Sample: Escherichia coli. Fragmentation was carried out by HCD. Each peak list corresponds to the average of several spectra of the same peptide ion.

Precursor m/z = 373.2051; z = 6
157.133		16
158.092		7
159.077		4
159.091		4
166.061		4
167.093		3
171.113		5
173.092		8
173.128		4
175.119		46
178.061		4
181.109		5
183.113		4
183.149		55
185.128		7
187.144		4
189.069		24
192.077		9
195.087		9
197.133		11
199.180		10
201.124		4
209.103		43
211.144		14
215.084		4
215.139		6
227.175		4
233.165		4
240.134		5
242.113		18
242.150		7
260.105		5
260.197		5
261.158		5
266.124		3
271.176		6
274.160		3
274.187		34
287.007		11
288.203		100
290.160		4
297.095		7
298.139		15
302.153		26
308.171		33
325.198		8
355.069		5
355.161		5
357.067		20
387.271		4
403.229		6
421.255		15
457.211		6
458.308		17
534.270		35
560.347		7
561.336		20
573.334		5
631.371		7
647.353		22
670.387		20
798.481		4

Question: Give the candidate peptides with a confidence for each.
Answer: AHVIAGAGHWVHAEKPDAVLR - 0.99

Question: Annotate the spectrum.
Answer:
- 288.20: y2
- 175.12: y1
- 209.10: b2
- 308.17: b3
- 670.39: y6
- 458.31: y4
- 421.26: b4
- 242.15: internal IAG
- 158.09: y1-NH3
- 271.18: y2-NH3
- 573.33: y5
- 181.11: a2
- 159.09: imm. W
- 387.27: y3
- 798.48: y7
- 290.16: b3-H2O
- 266.12: internal AGH

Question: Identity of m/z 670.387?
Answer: The annotation at m/z 670.387 is y6, which stands for the last 6 residues (PDAVLR), charge 1+.

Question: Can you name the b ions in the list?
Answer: b2, b3 and b4.

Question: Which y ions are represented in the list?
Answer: y1, y2, y3, y4, y5, y6 and y7.